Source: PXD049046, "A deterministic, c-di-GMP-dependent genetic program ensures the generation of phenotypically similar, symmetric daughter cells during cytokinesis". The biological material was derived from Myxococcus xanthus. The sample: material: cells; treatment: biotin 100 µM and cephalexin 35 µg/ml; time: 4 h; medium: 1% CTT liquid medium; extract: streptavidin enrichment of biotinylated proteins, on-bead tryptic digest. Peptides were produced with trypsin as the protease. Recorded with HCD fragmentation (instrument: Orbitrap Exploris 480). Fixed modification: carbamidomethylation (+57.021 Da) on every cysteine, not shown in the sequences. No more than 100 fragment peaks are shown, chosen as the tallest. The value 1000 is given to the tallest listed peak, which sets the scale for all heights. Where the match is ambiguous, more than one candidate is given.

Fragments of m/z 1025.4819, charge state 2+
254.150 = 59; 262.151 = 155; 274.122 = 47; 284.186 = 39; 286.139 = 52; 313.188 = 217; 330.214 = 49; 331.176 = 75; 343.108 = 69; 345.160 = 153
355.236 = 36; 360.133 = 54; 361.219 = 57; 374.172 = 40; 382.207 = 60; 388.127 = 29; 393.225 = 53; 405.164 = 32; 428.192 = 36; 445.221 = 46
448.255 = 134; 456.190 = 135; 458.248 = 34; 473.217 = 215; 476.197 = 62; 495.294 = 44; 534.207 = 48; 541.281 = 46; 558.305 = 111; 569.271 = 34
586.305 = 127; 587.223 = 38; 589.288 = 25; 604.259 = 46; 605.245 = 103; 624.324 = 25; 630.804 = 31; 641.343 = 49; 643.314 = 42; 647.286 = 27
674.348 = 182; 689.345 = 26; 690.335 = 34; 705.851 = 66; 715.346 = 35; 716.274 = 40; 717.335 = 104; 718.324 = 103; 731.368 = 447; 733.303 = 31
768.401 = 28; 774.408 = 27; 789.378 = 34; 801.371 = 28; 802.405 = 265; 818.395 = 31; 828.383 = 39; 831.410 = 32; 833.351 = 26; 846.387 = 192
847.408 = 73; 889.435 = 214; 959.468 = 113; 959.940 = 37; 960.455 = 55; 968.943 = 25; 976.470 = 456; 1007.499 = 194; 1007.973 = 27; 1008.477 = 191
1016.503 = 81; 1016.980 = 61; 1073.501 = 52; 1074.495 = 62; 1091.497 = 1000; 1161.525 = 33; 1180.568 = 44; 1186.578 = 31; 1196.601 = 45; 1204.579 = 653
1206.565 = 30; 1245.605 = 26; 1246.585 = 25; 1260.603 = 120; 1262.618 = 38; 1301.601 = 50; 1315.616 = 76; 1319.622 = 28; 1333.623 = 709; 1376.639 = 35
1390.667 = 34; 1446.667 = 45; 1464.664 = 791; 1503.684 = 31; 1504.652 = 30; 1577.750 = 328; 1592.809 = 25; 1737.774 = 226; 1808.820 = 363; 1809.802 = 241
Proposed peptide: LQACLMEIDSSAGPESVSR
Conf.: 0.99
Alternatives: n/a
Error: -0.7 ppm
Explained intensity: 74%
Bonds covered: 16 of 18
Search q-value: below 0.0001
Protein's organism: Myxococcus xanthus
Order taken from the database: P14-E15, S18-R19
Assigned peaks: 262.151 (y2) | 274.122 (int. CL) | 313.188 (b3) | 345.160 (int. ACL) | 360.133 (int. QAC) | 361.219 (y3) | 374.172 (int. LME) | 405.164 (int. CLM) | 445.221 (y9^2) | 448.255 (y4) | 456.190 (b4-NH3) | 473.217 (b4) | 476.197 (int. ACLM) | 534.207 (int. CLME) | 558.305 (a5) | 569.271 (b5-NH3) | 586.305 (b5) | 674.348 (y6) | 689.345 (a6) | 717.335 (b6) | 731.368 (y7) | 789.378 (y15^2) | 802.405 (y8) | 818.395 (a7) | 828.383 (b7-H2O) | 846.387 (b7) | 889.435 (y9) | 959.468 (b8) | 959.940 (y18-H2O^2) | 968.943 (y18^2) | 976.470 (y10) | 1016.980 (prec-NH3^2) | 1074.495 (b9) | 1091.497 (y11) | 1161.525 (b10) | 1186.578 (y12-H2O) | 1204.579 (y12) | 1301.601 (b12-H2O) | 1315.616 (y13-H2O) | 1333.623 (y13) | 1446.667 (y14-H2O) | 1464.664 (y14) | 1577.750 (y15) | 1737.774 (y16) | 1808.820 (y17)